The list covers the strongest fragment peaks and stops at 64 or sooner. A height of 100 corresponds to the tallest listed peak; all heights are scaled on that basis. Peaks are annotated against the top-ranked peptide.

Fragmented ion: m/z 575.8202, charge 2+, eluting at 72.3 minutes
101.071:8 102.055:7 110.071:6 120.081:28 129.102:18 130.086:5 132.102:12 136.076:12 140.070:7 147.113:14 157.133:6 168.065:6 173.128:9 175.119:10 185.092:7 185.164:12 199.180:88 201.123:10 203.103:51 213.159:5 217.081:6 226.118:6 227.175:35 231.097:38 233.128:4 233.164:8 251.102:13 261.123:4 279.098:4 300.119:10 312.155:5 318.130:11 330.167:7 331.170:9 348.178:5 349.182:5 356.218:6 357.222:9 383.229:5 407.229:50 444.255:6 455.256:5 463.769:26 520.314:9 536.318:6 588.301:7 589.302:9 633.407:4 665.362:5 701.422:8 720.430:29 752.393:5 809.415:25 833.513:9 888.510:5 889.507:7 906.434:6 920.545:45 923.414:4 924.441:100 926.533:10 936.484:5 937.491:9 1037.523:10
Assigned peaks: [(147.113, "y1 +K"), (407.229, "y3 +PY"), (520.314, "y4 +L"), (720.430, "y6 +SL"), (833.513, "y7 +I"), (920.545, "y8 +S"), (231.097, "b2 +TE"), (318.130, "b3 +S"), (129.102, "y1-H2O"), (130.086, "y1-NH3"), (300.119, "b3-H2O"), (203.103, "a2"), (312.155, "int. ESI-H2O"), (330.167, "int. ESI"), (102.055, "E immonium"), (136.076, "Y immonium")]
Rank 1: TESISLLPYK, probability 0.99
Mods: none
Mass error: -2.0 ppm
Precursor neutral mass: 1149.626 Da
Residues the ladder does not order: T1-E2, S5-L6, P8-Y9
Likely co-fragmented peptide: LIDGSEFTLR, 2+, precursor 575.81. Ions: y1 175.119, b2 227.175, y4 536.318, y5 665.362, y6 752.393, y7 809.415, y8 924.441, y9 1037.523

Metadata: The digesting enzyme was trypsin. Instrument = Orbitrap Exploris 480; fragmentation = HCD.